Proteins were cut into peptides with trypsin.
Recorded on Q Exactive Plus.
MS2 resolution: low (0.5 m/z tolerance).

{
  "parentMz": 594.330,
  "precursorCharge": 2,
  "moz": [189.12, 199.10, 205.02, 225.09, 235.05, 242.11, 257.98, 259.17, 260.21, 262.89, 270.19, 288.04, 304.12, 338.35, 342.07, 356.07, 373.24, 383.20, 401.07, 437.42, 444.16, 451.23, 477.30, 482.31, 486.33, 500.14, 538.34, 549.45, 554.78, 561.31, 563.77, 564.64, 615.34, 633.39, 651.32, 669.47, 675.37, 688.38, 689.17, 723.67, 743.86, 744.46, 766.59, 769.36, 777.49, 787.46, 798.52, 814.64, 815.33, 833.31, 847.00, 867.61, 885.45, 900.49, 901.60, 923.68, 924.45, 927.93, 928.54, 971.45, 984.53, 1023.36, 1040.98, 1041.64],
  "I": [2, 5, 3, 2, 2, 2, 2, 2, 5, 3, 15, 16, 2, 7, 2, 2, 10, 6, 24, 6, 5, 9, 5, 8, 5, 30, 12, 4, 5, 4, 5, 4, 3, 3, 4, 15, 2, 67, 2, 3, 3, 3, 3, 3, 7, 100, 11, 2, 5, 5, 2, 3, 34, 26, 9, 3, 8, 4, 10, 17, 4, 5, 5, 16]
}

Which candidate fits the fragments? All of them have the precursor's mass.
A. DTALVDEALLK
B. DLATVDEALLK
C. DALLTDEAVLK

Chosen: A (DTALVDEALLK). In terms of matched b and y ions, the counts are 17 for A, 12 for B and 3 for C.

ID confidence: secure, 99%
Marked peaks: {"260.21": "y2", "373.24": "y3", "444.16": "y4", "688.38": "y6", "787.46": "y7", "900.49": "y8", "451.23": "y8^2+", "971.45": "y9", "486.33": "y9^2+", "288.04": "b3", "401.07": "b4", "500.14": "b5", "615.34": "b6", "815.33": "b8", "928.54": "b9", "1041.64": "b10", "242.11": "y2-18", "769.36": "y7-18", "199.10": "b2-18", "270.19": "b3-18", "383.20": "b4-18", "482.31": "b5-18", "189.12": "a2", "901.60": "y8 M+1"}